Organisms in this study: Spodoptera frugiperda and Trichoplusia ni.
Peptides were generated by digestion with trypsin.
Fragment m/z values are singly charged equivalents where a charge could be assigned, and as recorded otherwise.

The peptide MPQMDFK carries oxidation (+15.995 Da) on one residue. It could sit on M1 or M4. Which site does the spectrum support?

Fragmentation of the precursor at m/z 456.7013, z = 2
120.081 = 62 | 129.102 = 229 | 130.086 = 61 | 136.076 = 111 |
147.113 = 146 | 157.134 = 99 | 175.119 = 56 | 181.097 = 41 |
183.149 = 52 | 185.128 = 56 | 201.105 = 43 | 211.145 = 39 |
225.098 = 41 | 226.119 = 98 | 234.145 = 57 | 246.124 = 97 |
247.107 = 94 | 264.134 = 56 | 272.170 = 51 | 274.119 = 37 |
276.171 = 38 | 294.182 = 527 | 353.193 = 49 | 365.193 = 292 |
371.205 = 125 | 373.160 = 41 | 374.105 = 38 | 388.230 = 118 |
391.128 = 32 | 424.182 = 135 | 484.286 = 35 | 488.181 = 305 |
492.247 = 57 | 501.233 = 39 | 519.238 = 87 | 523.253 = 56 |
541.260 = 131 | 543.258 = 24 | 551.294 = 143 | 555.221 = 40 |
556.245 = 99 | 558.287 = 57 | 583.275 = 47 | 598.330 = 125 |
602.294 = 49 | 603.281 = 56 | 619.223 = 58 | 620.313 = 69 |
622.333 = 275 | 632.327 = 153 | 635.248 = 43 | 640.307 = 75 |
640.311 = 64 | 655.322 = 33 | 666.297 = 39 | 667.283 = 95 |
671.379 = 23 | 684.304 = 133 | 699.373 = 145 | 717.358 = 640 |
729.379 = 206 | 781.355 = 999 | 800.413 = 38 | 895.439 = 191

ion(s): y4 at 556.245, y5 at 684.304 and y6 at 781.355 | fits: M4 | does not fit: M1. With the modification at M4, the peptide reads MPQM[Oxidation]DFK.

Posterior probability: 99%
Interpreted peaks: 120.081 [immonium F], 129.102 [y1-18], 130.086 [y1-17], 147.113 [y1], 201.105 [a2], 276.171 [y2-18], 294.182 [y2], 391.128 [int(QM[Oxidation]D)], 488.181 [int(PQM[Oxidation]D)], 492.247 [y4-64], 555.221 [b5-64], 556.245 [y4], 619.223 [b5], 635.248 [int(PQM[Oxidation]DF)], 666.297 [y5-18], 667.283 [y5-17], 684.304 [y5], 717.358 [y6-64], 781.355 [y6]